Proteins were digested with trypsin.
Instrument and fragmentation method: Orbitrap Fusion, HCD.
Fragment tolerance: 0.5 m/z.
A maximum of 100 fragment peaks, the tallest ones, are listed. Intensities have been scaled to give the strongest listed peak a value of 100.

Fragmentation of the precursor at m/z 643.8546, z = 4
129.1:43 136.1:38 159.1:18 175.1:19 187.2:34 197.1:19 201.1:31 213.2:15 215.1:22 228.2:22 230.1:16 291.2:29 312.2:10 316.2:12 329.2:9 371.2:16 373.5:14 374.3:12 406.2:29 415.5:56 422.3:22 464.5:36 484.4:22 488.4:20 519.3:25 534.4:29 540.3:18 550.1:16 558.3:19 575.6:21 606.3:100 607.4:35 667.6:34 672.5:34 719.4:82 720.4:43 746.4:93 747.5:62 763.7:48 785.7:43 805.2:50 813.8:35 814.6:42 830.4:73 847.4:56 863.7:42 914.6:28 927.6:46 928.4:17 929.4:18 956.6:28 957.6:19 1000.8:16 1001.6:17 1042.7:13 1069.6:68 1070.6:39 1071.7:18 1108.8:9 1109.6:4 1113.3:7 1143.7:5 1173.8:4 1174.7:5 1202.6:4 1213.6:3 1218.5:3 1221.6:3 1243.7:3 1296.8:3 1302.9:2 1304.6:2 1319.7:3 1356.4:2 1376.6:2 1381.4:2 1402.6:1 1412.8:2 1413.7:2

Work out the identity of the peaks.
291.2 y_3 | 406.2 y_4 | 519.3 y_5 | 606.3 y_6 | 719.4 y_7 | 847.4 y_8 | 215.1 b_2 | 371.2 b_3 | 534.4 b_4 | 316.2 b_5 2+ | 746.4 b_6 | 422.3 b_7 2+ | 956.6 b_8 | 1069.6 b_9 | 1296.8 b_11 | 763.7 b_13 2+ | 813.8 b_14 2+ | 863.7 b_15 2+ | 927.6 b_16 2+ | 1213.6 b_22 2+ | 129.1 y_1-H2O | 830.4 y_8-NH3 | 197.1 b_2-H2O | 187.2 a_2 | 136.1 Imm-Y | 607.4 y_6 iso1 | 720.4 y_7 iso1 | 957.6 b_8 iso1 | 1070.6 b_9 iso1

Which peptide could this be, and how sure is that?
1. TIRYPDPLIKVNDTVQISLDSGK	99%

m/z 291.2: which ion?
The signal at m/z 291.2 is annotated y_3: the last 3 residues (SGK), charge 1+.